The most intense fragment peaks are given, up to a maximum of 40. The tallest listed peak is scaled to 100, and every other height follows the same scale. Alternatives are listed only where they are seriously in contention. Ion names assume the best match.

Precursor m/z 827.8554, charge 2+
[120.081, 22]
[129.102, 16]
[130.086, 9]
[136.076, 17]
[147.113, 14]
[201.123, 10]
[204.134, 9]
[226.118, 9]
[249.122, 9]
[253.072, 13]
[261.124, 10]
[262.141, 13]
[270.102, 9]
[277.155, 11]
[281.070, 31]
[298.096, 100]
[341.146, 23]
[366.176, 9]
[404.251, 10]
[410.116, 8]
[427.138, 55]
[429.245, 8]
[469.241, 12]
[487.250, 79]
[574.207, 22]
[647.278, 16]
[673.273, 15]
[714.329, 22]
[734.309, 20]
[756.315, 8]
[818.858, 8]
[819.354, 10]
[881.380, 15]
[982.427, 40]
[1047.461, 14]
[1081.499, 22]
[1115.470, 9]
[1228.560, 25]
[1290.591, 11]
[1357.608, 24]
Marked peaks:
147.113,y1
262.141,y2
487.250,y5
647.278,y6
734.309,y7
881.380,y8
982.427,y9
1081.499,y10
1228.560,y11
1357.608,y12
298.096,b2
427.138,b3
574.207,b4
673.273,b5
129.102,y1-H2O
130.086,y1-NH3
469.241,y5-H2O
756.315,b6-H2O
270.102,a2
201.123,int. VT
226.118,int. PGA
249.122,int. TF
341.146,int. PGAD
120.081,immonium F
Candidates, best first:
#1 C(cam)HEFVTFSC(cam)PGADK (0.99)
Mods: carbamidomethylation on C1 and carbamidomethylation on C9
Monoisotopic mass: 1653.6916 Da
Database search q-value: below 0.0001
Neutral mass: 1653.696 Da

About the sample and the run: Sampled organism(s): Mus musculus. Sample conditions: genotype: wild type. Digested with trypsin. Recorded with HCD fragmentation (instrument: Q Exactive Plus).